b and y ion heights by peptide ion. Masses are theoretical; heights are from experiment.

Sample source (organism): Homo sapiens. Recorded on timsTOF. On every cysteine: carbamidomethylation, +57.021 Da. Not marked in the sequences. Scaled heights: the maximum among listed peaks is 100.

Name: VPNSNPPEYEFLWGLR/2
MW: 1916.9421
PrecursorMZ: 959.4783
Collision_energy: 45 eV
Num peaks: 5
311.171 84 b(3)
512.246 100 b(5)
791.456 55 y(6)
1083.562 40 y(8)
1406.710 34 y(11)

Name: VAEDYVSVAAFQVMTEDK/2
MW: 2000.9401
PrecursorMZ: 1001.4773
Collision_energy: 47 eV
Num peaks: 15
300.155 100 b(3)
415.182 69 b(4)
492.230 55 y(4)
578.246 98 b(5)
623.271 61 y(5)
677.314 62 b(6)
722.339 68 y(6)
764.346 40 b(7)
850.398 53 y(7)
934.452 11 b(9)
997.466 45 y(8)
1068.503 42 y(9)
1139.540 57 y(10)
1325.641 7 y(12)
1424.709 23 y(13)

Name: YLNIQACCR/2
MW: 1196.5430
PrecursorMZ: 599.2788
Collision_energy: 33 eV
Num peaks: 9
277.155 57 b(2)
391.198 69 b(3)
495.180 100 y(3)
504.282 43 b(4)
566.217 46 y(4)
694.276 57 y(5)
807.360 27 y(6)
921.403 90 y(7)
1034.487 31 y(8)

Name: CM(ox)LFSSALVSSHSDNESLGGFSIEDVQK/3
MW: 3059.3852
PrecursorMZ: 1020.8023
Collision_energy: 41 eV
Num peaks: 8
374.240 93 y(3)
489.267 88 y(4)
769.834 74 b(14)²⁺
818.425 68 y(7)
1019.946 99 b(19)²⁺
1079.537 87 y(10)
1320.625 100 y(25)²⁺
1377.167 91 y(26)²⁺

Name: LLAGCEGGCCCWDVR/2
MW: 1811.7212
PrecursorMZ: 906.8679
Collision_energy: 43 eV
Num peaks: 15
227.175 68 b(2)
389.214 56 y(3)
515.265 70 b(5)
575.294 40 y(4)
644.307 51 b(6)
701.329 37 b(7)
735.324 100 y(5)
895.355 57 y(6)
1055.386 86 y(7)
1078.411 53 b(10)
1112.407 65 y(8)
1169.428 58 y(9)
1298.471 53 y(10)
1515.523 40 y(12)
1586.560 10 y(13)

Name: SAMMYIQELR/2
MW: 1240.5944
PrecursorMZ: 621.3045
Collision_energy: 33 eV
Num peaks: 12
288.203 24 y(2)
290.117 16 b(3)
417.246 37 y(3)
421.157 33 b(4)
545.304 53 y(4)
584.221 53 b(5)
658.388 100 y(5)
821.452 69 y(6)
825.363 19 b(7)
952.492 36 y(7)
1083.533 18 y(8)
1154.570 16 y(9)

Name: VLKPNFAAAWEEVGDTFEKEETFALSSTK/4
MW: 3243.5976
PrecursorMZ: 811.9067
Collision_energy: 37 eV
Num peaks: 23
350.213 39 b(6)²⁺
421.250 51 b(8)²⁺
422.225 29 y(4)
427.735 61 y(8)²⁺
549.808 100 b(10)²⁺
552.350 55 b(5)
606.346 62 y(6)
614.330 24 b(11)²⁺
620.825 61 y(11)²⁺
678.851 58 b(12)²⁺
699.419 66 b(6)
753.414 42 y(7)
758.880 38 y(13)²⁺
770.456 20 b(7)
841.493 16 b(8)
854.462 19 y(8)
895.428 46 y(16)²⁺
912.530 65 b(9)
944.962 56 y(17)²⁺
1009.484 64 y(18)²⁺
1074.005 52 y(19)²⁺
1167.045 59 y(20)²⁺
1227.652 24 b(11)

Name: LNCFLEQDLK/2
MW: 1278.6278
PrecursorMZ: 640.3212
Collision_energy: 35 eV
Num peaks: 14
228.134 38 b(2)
260.197 44 y(2)
375.224 22 y(3)
388.165 56 b(3)
503.282 38 y(4)
535.233 30 b(4)
632.325 81 y(5)
648.317 76 b(5)
745.409 73 y(6)
777.360 21 b(6)
892.477 100 y(7)
905.419 7 b(7)
1052.508 32 y(8)
1166.551 15 y(9)

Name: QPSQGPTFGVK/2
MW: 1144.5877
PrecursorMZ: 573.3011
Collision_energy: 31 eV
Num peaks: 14
246.181 36 y(2)
303.203 59 y(3)
313.151 50 b(3)
441.209 35 b(4)
450.271 6 y(4)
498.231 53 b(5)
551.319 42 y(5)
595.283 25 b(6)
648.372 87 y(6)
696.331 27 b(7)
705.393 100 y(7)
833.452 55 y(8)
920.484 49 y(9)
1017.536 27 y(10)

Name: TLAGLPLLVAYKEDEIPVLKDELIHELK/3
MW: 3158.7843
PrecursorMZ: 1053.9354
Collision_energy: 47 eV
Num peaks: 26
215.139 32 b(2)
286.176 75 b(3)
343.198 69 b(4)
389.239 16 y(3)
456.282 51 b(5)
553.334 28 b(6)
639.382 37 y(5)
666.419 45 b(7)
717.422 51 y(12)²⁺
752.466 46 y(6)
779.503 47 b(8)
838.485 100 y(14)²⁺
863.985 43 b(16)²⁺
878.571 39 b(9)
881.509 53 y(7)
962.046 37 b(18)²⁺
996.536 26 y(8)
1106.099 32 y(18)²⁺
1112.671 17 b(11)
1141.618 33 y(19)²⁺
1191.152 57 y(20)²⁺
1352.762 71 y(23)²⁺
1369.809 25 b(13)
1409.304 55 y(24)²⁺
1433.836 43 y(12)
1473.333 19 y(26)²⁺

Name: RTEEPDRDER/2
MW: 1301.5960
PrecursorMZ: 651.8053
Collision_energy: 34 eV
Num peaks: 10
304.162 67 y(2)
387.199 77 b(3)
419.188 54 y(3)
516.241 66 b(4)
575.290 100 y(4)
728.321 67 b(6)
787.369 46 y(6)
999.449 43 b(8)
1128.492 39 b(9)
1146.502 26 y(9)

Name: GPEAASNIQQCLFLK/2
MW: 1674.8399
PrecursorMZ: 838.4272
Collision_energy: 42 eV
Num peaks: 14
284.124 34 b(3)
355.161 26 b(4)
426.198 72 b(5)
513.230 53 b(6)
627.273 37 b(7)
680.380 33 y(5)
740.357 42 b(8)
808.439 41 y(6)
936.497 61 y(7)
996.474 35 b(10)
1049.581 47 y(8)
1163.624 100 y(9)
1250.656 37 y(10)
1392.730 24 y(12)